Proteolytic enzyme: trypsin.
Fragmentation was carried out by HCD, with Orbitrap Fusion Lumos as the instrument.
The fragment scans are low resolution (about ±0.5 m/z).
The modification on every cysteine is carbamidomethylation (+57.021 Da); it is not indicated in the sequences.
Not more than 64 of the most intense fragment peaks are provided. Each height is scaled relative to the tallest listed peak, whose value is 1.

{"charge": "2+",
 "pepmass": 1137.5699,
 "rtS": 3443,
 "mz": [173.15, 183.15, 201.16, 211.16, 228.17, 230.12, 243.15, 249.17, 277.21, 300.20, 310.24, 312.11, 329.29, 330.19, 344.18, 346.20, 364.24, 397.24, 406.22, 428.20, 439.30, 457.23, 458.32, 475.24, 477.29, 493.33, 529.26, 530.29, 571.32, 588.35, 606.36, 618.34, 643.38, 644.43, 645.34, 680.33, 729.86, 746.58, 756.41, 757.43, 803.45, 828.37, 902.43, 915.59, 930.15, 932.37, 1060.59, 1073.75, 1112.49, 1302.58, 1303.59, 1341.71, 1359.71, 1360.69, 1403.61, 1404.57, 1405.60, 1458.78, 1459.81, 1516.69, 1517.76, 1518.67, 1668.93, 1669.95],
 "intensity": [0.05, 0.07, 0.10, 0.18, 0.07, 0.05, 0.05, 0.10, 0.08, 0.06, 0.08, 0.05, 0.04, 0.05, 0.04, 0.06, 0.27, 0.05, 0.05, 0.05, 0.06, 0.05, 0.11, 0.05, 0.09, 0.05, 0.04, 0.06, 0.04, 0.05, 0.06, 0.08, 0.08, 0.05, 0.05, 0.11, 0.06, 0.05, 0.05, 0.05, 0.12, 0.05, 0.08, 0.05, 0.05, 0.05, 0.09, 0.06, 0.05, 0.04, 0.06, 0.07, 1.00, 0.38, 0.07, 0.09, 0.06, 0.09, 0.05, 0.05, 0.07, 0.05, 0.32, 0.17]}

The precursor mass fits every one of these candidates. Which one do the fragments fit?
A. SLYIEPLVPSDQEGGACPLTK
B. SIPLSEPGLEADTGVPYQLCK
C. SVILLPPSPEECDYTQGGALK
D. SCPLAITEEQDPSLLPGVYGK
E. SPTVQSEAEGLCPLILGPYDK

Candidate A, SLYIEPLVPSDQEGGACPLTK. Matched b and y ions per candidate: 18 for A, 2 for B, 2 for C, 3 for D and 2 for E.

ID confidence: confident, 99%
Matched peaks: y13 (1359.71) | y13 iso1 (1360.69) | y16 (1668.93) | b3 (364.24) | y16 iso1 (1669.95) | y8 (803.45) | y4 (458.32) | y13 2+ (680.33) | b2 (201.16) | y10 (1060.59) | b4 (477.29) | y14 (1458.78) | y5 (618.34) | y13-H2O (1341.71) | b2-H2O (183.15) | b5 (606.36) | y14 2+ (729.86) | b3-H2O (346.20) | y9 (932.37) | b8 (915.59) | y14 iso1 (1459.81) | a2 (173.15) | y2-H2O (230.12) | y7 (746.58) | y3-NH3 (344.18)